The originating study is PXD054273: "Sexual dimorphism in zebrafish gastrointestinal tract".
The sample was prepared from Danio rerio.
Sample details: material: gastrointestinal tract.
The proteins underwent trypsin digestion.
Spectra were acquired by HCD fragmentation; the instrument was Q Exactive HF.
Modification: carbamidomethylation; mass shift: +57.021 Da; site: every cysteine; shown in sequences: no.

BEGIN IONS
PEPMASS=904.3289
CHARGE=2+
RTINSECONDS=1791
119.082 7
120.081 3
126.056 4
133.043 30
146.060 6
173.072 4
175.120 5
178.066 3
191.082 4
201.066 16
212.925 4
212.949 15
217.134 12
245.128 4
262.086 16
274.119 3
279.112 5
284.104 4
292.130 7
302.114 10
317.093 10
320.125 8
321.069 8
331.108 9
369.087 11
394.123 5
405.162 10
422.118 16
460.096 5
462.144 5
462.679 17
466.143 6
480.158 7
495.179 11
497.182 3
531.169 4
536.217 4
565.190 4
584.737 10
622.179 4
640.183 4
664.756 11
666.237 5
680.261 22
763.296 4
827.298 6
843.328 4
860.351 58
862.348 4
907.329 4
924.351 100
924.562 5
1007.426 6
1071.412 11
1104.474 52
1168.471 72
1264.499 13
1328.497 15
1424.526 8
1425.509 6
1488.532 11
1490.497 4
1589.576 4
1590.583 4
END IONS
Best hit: W[Dioxidation]TCCPFPM[Oxidation]GQCCR
Posterior probability: 90%
Other contenders: none found
Formula: C72H106N22O23S5 | Calculated mass: 1806.6405 Da | Backbone bonds with an ion: 10 of 12 | From protein: Granulin 2 isoform X1 (grna.2, A0AC58HXJ3)
Explained peaks:
175.120	y1+
495.179	y3+
680.261	y5+
827.298	y6+
924.351	y7+
462.679	y7++
1071.412	y8+
536.217	y8++
1168.471	y9+
584.737	y9++
1328.497	y10+
664.756	y10++
1488.532	y11+
1589.576	y12+
320.125	b2+
480.158	b3+
640.183	b4+
763.296	y6-CH4SO+
860.351	y7-CH4SO+
907.329	y7-NH3+
1007.426	y8-CH4SO+
1104.474	y9-CH4SO+
1264.499	y10-CH4SO+
1424.526	y11-CH4SO+
302.114	b2-H2O+
462.144	b3-H2O+
622.179	b4-H2O+
191.082	a1+
292.130	a2+
217.134	int PF-CO
245.128	int PF
262.086	int TC
321.069	int CC
405.162	int CPF
422.118	int TCC
565.190	int CCPF
120.081	imm F
133.043	imm C(cam)
1590.583	y12+ isotope